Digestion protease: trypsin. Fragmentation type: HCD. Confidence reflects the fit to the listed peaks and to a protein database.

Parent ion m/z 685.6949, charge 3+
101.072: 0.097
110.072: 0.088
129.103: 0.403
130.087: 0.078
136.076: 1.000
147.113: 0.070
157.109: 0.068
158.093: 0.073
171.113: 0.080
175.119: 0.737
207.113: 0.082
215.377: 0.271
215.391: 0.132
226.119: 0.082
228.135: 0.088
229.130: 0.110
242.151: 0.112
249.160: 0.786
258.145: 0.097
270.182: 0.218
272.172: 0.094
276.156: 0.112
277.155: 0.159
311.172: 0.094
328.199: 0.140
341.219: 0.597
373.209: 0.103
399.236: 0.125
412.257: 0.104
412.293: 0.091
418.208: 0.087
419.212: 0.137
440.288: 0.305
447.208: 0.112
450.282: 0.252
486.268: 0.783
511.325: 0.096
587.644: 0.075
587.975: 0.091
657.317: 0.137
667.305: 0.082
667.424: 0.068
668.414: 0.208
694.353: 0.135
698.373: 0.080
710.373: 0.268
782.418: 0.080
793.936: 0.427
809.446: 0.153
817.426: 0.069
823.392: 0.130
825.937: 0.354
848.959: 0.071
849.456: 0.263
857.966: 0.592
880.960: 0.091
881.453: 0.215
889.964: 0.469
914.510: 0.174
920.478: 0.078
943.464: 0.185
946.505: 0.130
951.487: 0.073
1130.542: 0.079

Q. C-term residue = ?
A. R, that is, arginine.

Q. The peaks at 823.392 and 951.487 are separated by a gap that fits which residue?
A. Delta = 128.095; match: lysine (K) (residue mass 128.095).

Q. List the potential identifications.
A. YLQSVRPLM[+15.9949]KEEDFKR
Probability: 99%

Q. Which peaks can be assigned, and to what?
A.
m/z 136.076: immonium Y
m/z 249.160: a2
m/z 175.119: y1
m/z 857.966: y14-CH4SO++
m/z 889.964: y14++
m/z 793.936: y13-CH4SO++
m/z 825.937: y13++
m/z 450.282: y3
m/z 881.453: y14-NH3++
m/z 914.510: y15-CH4SO++
m/z 277.155: b2
m/z 694.353: y5
m/z 823.392: y6
m/z 946.505: y15++
m/z 101.072: immonium Q
m/z 880.960: y14-H2O++
m/z 782.418: y12++
m/z 158.093: y1-NH3
m/z 951.487: y7
m/z 817.426: y13-NH3++
m/z 157.109: y1-H2O